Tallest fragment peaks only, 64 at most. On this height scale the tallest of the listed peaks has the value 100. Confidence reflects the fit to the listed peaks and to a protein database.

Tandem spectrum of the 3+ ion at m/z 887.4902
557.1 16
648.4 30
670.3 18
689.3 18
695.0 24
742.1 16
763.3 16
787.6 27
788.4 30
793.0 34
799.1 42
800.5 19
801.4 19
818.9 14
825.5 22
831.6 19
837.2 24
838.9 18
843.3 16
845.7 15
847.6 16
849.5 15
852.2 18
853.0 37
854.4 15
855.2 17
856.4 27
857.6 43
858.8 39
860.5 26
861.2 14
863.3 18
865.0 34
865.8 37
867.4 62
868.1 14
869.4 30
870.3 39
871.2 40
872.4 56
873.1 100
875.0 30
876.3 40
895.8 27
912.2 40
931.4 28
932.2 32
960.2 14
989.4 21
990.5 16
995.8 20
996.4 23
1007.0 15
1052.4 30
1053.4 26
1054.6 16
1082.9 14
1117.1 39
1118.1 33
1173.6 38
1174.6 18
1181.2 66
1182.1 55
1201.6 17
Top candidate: (+57.02)-IEKELETVC(+57.02)NDVLALLDKFLIK, medium or IE(+57.02)KELETVC(+57.02)NDVLALLDKFLIK, very low
These differ only in where the modification sits.
Fragment annotation, taking the likeliest candidate:
* 1181.2 = y20++
* 799.1 = b6
* 876.3 = y7
* 1117.1 = y19++
* 1173.6 = y10
* 648.4 = y5
* 1052.4 = y18++
* 931.4 = y16++
* 996.4 = y17++
* 989.4 = y8
* 831.6 = y14++
* 670.3 = b5
* 1174.6 = y10 isotope
* 990.5 = y8 isotope
* 763.3 = y6
* 557.1 = b4
* 1007.0 = b17++

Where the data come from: The digestion used trypsin. How were the ions fragmented? By CID. MS2 resolution: low (0.5 m/z tolerance).